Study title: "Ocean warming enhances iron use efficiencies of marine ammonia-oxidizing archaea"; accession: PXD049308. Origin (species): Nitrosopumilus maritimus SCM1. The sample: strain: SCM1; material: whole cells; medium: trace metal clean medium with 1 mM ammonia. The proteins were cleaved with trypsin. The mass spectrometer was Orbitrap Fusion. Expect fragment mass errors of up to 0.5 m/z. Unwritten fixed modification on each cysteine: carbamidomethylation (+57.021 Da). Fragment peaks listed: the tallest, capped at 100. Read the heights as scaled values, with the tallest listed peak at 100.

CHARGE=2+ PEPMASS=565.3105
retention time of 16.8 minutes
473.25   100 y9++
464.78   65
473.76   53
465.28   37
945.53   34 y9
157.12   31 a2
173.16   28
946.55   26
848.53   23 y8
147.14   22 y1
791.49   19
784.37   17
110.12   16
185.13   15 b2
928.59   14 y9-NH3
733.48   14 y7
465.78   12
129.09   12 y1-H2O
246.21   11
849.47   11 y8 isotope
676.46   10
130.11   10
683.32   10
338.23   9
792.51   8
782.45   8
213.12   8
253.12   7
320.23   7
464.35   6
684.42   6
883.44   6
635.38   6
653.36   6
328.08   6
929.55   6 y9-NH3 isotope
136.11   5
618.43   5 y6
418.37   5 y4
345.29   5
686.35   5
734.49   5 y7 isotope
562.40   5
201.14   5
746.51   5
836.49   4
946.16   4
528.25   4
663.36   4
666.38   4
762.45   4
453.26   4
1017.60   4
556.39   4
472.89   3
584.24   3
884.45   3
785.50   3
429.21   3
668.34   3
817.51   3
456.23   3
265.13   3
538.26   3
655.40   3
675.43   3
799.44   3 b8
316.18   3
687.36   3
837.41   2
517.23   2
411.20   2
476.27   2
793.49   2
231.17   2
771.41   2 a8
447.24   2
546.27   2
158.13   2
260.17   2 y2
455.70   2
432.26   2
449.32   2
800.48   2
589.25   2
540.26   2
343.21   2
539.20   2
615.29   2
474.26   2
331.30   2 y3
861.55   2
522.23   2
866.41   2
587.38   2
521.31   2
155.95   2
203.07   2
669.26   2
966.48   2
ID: ALPDDTVSAIK, probability 99%
Modifications: none
Calculated monoisotopic mass: 1128.6027 Da
Error: +3.4 ppm
Matched intensity: 35%
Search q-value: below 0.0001
Protein: Isopropylmalate/isohomocitrate dehydrogenase (Nmar_1069, A9A4I7)
Residues: 53-63
Organism: Nitrosopumilus maritimus
Measured neutral mass: 1128.606 Da
Order not fixed by the main ion series: A1-L2, T6-V7